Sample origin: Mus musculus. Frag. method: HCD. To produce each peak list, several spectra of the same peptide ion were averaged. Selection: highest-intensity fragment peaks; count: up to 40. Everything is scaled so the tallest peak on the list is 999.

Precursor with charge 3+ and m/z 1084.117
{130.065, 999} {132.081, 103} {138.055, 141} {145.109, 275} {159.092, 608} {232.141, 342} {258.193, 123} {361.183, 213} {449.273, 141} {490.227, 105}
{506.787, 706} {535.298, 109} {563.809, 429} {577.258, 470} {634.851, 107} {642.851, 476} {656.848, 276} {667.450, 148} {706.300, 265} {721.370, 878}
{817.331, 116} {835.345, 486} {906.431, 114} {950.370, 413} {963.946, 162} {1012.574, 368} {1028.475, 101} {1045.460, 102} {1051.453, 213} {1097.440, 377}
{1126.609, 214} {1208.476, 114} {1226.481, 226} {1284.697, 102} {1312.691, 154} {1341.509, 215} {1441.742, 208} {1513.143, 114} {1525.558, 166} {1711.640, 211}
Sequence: (itraq4)-LHK(itraq4)TEDGGWEWS(ph)DDEFDEESEEGR - confident, 99%
Molecular formula: C130[13C]6H193N34[15N]2O55P
Matched intensity: 81%
Backbone bonds with an ion: 18 of 23
From protein: Serine/threonine-protein kinase OSR1 (Oxsr1, Q6P9R2)
Protein's organism: Mus musculus
Stretches of unproven order: H2-K3, T4-E5, W11-D13, G23-R24
Matched peaks: b10²⁺ at 721.370, b6²⁺ at 506.787, immonium W at 159.092, y7 at 835.345, y5 at 577.258, b8²⁺ at 563.809, y8 at 950.370, y9 at 1097.440, b6 at 1012.574, y2 at 232.141, b9²⁺ at 656.848, tag ion at 145.109, y6 at 706.300, y10 at 1226.481, y11 at 1341.509, b8 at 1126.609, y3 at 361.183, prec-H3PO4³⁺ at 1051.453, y14-H3PO4 at 1711.640, b10 at 1441.742, y13-H3PO4 at 1525.558, b14-H3PO4²⁺ at 963.946, b9 at 1312.691, b3 at 667.450, b5²⁺ at 449.273, b1 at 258.193, y7-H2O at 817.331, b13-H3PO4²⁺ at 906.431, b7²⁺ at 535.298, y4 at 490.227, a9 at 1284.697, b15-H3PO4²⁺ at 1028.475